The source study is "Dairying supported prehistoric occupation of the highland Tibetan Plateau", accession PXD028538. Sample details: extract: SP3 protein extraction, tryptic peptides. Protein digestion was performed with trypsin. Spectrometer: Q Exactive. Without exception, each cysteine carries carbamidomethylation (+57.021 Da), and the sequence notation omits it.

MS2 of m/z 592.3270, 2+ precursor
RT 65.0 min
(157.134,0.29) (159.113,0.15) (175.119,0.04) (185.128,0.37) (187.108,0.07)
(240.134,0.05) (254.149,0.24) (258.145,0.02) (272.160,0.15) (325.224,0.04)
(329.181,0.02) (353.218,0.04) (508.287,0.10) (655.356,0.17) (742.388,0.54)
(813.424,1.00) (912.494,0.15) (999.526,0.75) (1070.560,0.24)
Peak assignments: [(175.119, "y1"), (508.287, "y4"), (655.356, "y5"), (742.388, "y6"), (813.424, "y7"), (912.494, "y8"), (999.526, "y9"), (1070.560, "y10"), (185.128, "b2"), (272.160, "b3"), (254.149, "b3-H2O"), (353.218, "b4-H2O"), (157.134, "a2"), (159.113, "int. SV-CO"), (187.108, "int. SV"), (240.134, "int. ASV-H2O"), (258.145, "int. ASV"), (329.181, "int. ASVA")]
Interpretation: IASVASFFVSR
Assignment confidence: 99%
Other possibilities: none close
PTMs: none; Molecular formula: C55H86N14O15; Precursor mass error: -0.2 ppm; Matched intensity: 99%; Backbone bonds with an ion: 8 of 10; Precursor neutral mass: 1182.639 Da; Stretches of unproven order: F8-S10